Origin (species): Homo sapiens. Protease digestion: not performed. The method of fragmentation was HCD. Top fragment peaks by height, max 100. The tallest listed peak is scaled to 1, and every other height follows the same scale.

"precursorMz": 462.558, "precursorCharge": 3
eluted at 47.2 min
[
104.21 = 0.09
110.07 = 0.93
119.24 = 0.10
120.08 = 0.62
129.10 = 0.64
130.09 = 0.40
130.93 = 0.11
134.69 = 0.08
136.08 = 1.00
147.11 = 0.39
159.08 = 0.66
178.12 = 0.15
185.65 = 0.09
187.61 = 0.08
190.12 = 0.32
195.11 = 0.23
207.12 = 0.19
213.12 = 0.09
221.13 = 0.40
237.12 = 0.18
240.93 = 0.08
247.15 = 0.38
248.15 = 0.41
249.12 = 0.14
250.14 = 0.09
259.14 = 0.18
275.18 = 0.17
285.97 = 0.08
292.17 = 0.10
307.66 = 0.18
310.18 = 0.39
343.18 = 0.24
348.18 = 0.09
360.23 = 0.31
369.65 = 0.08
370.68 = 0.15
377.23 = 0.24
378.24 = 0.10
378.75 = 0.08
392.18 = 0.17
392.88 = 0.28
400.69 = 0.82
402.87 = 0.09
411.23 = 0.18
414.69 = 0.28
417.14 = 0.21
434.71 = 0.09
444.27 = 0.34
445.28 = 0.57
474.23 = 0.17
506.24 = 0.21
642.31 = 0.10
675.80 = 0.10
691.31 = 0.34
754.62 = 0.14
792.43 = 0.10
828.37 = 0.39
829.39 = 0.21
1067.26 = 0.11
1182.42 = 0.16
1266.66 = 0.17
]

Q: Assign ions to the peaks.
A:
147.11 y(1)
310.18 y(2)
411.23 y(3)
348.18 y(5) 2+
506.24 b(4)
691.31 b(6)
828.37 b(7)
414.69 b(7) 2+
129.10 y(1)-H2O
130.09 y(1)-NH3
159.08 a(2)
110.07 immonium H
120.08 immonium F
136.08 immonium Y

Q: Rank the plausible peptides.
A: DAYRQGHFTYK (99%)

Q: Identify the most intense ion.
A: The ion immonium Y accounts for m/z 136.08: the immonium ion of tyrosine.

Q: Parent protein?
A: Structural maintenance of chromosomes protein 6 (SMC6, Q96SB8), residues 493 to 503.